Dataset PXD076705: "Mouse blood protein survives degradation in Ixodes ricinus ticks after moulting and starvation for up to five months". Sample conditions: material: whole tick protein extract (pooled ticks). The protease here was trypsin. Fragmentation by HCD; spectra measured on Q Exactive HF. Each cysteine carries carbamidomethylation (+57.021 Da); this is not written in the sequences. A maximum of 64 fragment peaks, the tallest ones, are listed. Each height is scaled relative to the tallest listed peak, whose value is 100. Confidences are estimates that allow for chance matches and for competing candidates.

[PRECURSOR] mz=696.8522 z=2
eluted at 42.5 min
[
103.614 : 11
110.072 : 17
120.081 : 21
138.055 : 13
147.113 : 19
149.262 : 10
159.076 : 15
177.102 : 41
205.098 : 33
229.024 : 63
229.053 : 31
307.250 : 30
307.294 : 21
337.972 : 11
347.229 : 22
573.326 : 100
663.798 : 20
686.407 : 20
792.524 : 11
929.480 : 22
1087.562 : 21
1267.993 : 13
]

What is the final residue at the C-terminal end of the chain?
K = lysine.

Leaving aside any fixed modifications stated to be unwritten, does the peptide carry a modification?
No modifications to list.

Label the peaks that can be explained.
147.113 y1; 347.229 y3; 573.326 y5; 686.407 y6; 1087.562 y10; 205.098 b2; 177.102 a2; 159.076 int. TG; 120.081 imm F

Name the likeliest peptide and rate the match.
GFTGTDQLPESLK - very strong, 99%

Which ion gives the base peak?
m/z 573.326 is assigned as y5, that is, the last 5 residues (PESLK), charge 1+.

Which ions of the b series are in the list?
b2.

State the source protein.
Malate dehydrogenase, mitochondrial (A0A0K8RNA0), residues 83 to 95 (other genes whose proteins hold it: 2).

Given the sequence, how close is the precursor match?
Since the calculated m/z is 696.8539, the error works out to -2.4 ppm.